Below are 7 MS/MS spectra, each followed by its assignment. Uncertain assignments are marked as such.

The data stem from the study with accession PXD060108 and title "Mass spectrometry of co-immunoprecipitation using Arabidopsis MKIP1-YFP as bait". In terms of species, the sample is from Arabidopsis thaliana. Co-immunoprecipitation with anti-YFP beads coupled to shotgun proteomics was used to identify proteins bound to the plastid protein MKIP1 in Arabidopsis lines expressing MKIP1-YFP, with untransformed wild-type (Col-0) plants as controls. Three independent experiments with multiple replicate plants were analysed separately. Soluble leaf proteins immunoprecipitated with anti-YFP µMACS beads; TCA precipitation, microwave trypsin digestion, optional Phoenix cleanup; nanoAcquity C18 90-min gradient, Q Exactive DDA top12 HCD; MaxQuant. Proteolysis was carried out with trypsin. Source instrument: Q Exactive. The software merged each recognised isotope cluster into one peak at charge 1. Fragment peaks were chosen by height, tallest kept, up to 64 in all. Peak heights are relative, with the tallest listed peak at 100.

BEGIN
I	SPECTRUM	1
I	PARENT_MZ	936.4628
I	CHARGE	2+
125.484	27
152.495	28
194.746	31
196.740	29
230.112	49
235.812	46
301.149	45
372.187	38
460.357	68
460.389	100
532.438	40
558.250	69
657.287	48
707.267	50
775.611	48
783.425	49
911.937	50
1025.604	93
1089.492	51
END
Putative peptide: SAAAAADIM[+15.9949]DRPPISELAG
Probability correct: 0.90
Modifications: oxidation on M9
Bonds covered: 5 of 18
Labelled peaks:
b3 230.112
b4 301.149
b5 372.187
b7 558.250
y8 783.425
b11 1089.492

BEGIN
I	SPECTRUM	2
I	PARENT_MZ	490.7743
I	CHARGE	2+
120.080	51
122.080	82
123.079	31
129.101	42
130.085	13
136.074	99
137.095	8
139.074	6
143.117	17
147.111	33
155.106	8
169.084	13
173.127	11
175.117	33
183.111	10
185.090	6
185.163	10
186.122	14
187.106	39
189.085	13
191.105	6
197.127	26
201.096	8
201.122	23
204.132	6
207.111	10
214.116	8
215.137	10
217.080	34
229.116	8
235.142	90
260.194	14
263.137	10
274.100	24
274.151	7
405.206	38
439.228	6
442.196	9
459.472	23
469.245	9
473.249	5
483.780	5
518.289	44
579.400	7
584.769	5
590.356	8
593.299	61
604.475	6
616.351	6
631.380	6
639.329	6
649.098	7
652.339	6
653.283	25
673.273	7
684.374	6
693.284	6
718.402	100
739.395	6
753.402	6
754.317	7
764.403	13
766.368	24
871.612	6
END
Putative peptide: VYSLIGSGGK
Probability correct: 0.99
Modifications: none
Bonds covered: 5 of 9
Labelled peaks:
y1-H2O 129.101
y1-NH3 130.085
immonium Y 136.074
y1 147.111
y2-H2O 186.122
y2-NH3 187.106
y2 204.132
a2 235.142
b2 263.137
y5 405.206
y6 518.289
y8 718.402

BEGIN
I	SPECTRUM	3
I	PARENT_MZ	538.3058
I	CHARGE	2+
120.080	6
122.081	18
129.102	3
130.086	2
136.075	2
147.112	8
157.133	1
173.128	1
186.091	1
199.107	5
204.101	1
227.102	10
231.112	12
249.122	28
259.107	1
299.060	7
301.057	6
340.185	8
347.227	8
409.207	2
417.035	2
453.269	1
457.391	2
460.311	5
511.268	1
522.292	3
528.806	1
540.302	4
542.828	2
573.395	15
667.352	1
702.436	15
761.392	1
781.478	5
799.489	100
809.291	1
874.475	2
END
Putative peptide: EFPELLSIK
Probability correct: 0.99
Modifications: none
Bonds covered: 6 of 8
From protein: Trifunctional UDP-glucose 4,6-dehydratase/UDP-4-keto-6-deoxy-D-glucose 3,5-epimerase/UDP-4-keto-L-rhamnose-reductase RHM1 (RHM1, Q9SYM5)
Labelled peaks:
immonium F 120.080
y1-H2O 129.102
y1-NH3 130.086
y1 147.112
int PE-CO 199.107
int PE 227.102
a2 249.122
b2-H2O 259.107
int PEL 340.185
y3 347.227
int PELL 453.269
y4 460.311
int PELLS 540.302
y5 573.395
y6 702.436
y7-H2O 781.478
y7 799.489

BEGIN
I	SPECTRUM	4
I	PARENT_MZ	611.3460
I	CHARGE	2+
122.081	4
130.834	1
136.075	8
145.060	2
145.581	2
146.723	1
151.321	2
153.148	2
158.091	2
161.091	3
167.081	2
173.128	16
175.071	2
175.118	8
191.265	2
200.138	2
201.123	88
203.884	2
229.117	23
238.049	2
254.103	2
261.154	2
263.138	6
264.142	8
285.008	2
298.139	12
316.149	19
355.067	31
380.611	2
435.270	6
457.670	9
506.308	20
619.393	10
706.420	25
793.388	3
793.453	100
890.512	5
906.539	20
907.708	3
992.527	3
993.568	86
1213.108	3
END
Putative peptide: DISLSSIAFLR
Probability correct: 0.99
Modifications: none
Bonds covered: 8 of 10
Labelled peaks:
y1-NH3 158.091
int SS 175.071
y1 175.118
a2 201.123
b2 229.117
b3-H2O 298.139
b3 316.149
y3 435.270
y4 506.308
y5 619.393
y6 706.420
y7 793.453
y8 906.539
y9 993.568

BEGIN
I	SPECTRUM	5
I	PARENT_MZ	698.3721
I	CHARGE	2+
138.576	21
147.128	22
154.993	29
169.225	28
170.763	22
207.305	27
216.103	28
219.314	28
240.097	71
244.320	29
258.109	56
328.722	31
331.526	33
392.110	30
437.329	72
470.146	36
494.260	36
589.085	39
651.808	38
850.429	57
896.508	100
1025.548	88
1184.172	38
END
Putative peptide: EQIESYVLSSIK
Probability correct: 0.90
Modifications: none
Bonds covered: 3 of 11
Labelled peaks:
b2-H2O 240.097
b2 258.109
y8 896.508
y9 1025.548

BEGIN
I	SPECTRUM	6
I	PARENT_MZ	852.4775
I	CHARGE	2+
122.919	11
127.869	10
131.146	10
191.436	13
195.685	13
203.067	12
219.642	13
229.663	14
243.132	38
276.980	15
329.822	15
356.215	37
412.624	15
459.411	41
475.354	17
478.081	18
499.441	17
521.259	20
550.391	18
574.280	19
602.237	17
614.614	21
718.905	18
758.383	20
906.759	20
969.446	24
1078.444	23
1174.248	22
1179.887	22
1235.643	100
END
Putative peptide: ELILPLSITATEFEK
Probability correct: 0.60
Other contenders: other 0.40
Labelled peaks:
b2 243.132
b3 356.215
y11 1235.643

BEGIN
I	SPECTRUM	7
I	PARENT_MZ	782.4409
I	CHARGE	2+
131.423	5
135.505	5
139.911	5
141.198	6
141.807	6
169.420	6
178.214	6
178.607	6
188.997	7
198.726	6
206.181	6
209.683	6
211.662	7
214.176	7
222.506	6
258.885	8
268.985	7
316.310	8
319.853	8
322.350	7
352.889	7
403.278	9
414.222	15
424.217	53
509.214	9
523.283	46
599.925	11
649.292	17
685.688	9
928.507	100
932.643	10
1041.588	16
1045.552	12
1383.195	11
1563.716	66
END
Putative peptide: [-17.0265]-QALQVLPQENVTLK
Probability correct: 0.60
Other contenders: other 0.40
Labelled peaks:
b4 424.217
b5 523.283
y8 928.507
y9 1041.588